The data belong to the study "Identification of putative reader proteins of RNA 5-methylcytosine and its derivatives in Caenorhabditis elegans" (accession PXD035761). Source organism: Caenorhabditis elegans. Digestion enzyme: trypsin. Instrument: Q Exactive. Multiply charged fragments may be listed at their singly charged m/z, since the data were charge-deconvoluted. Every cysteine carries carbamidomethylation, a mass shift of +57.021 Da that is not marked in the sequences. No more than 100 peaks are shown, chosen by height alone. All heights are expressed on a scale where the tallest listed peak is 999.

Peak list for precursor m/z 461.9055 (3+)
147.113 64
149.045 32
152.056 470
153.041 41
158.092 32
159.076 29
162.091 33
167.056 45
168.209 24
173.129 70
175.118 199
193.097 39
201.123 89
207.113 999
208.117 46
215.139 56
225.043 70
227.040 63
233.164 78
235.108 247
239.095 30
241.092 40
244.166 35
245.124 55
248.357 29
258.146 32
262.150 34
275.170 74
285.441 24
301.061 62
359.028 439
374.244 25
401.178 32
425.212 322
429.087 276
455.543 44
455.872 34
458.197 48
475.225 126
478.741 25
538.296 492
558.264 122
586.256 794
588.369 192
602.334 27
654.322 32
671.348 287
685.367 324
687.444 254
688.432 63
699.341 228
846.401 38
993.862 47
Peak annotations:
158.09	y1-NH3
175.12	y1
245.12	y2-NH3
262.15	y2
374.24	int(IFI)
401.18	b3
425.21	y3
458.20	b4
538.30	y4
558.26	a5
586.26	b5
671.35	a6
685.37	y5
699.34	b6
846.40	b7
Peptide: REDGQIFIYSR
Certainty: firm
Lower-ranked matches: -
Modified residues: none
Precursor mass error: +0.3 ppm
Explained intensity: 41%
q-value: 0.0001
Neutral mass: 1382.695 Da